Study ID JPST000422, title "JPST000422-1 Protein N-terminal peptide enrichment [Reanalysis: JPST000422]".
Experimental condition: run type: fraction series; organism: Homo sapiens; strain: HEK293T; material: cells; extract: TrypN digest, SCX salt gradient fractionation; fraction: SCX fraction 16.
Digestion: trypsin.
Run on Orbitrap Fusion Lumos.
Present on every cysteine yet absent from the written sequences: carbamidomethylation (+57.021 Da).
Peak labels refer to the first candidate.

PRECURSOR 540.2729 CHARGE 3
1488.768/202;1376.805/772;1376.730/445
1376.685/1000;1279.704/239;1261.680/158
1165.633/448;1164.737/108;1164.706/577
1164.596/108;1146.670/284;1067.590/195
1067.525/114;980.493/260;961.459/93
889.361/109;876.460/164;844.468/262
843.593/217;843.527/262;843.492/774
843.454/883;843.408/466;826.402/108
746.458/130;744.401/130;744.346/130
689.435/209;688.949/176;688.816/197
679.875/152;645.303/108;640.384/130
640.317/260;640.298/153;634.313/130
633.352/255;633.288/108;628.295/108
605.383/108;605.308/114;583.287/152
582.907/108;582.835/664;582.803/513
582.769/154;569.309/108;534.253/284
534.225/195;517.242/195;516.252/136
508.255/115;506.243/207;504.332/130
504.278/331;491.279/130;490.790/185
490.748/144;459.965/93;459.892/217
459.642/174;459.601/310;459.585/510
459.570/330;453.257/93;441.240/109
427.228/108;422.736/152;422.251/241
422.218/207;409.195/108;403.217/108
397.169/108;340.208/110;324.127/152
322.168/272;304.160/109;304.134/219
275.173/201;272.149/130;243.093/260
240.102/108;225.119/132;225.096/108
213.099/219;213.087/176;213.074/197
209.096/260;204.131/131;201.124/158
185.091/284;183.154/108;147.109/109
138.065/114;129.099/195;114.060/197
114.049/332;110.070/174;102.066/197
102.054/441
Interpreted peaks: y1+ = 147.109; y2+ = 204.131; y3+ = 275.173; y4+ = 403.217; y5+ = 504.278; y6+ = 633.288; y8+ = 843.454; y8++ = 422.218; y9+ = 980.493; y9++ = 490.748; y10+ = 1067.525; y11+ = 1164.596; y11++ = 582.803; y12++ = 640.317; y13+ = 1376.685; y13++ = 688.816; b1+ = 114.049; b2+ = 243.093; y1-H2O+ = 129.099; y8-NH3+ = 826.402; y14-H2O++ = 744.346; b2-H2O+ = 225.096; b5-H2O+ = 534.225; p-H2O+++ = 534.253; internal PDPS = 397.169; Imm-E = 102.054; Imm-H = 110.070
Top candidate: (+42.01)-AEPDPSHPLETQAGK [0.99]
Modifications: acetylation on the N-terminus | Monoisotopic mass: 1617.7635 Da | Mass error: +20.6 ppm | Bond coverage: 13 of 14 | Precursor neutral mass: 1617.797 Da | Stretches of unproven order: P8-L9